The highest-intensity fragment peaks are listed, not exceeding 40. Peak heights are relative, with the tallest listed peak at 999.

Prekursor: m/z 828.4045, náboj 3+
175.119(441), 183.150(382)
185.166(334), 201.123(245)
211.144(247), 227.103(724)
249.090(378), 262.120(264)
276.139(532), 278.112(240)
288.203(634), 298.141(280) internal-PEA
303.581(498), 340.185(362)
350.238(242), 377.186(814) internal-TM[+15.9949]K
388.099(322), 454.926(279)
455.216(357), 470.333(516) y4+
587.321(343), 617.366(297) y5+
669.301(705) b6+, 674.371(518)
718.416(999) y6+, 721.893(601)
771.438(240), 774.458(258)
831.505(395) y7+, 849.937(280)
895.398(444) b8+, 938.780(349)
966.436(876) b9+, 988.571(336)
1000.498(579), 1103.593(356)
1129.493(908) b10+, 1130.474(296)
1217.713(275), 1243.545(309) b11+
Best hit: TLHEGMPEAYNFDFITM[+15.9949]KPIL (prob. 90%)
Chemical formula: C114H171N25O33S2; Calculated monoisotopic mass: 2482.1913 Da; Mass error: +0.2 ppm; Share of listed intensity explained: 37%; Cleavages seen: 9 of 20; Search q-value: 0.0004; Protein: Phospholipase B-like 1 (PLBD1, Q9GL30); Observed mass: 2482.192 Da; Stretches of unproven order: T1-M6, P7-E8, F12-F14, K18-L21

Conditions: The sample was obtained from Bos taurus. Sample conditions: strain: German Holstein; material: kidney cortex and medulla; medium: total mixed ration, 15% crude protein. The protease used was trypsin. The measurements were made on Q Exactive HF.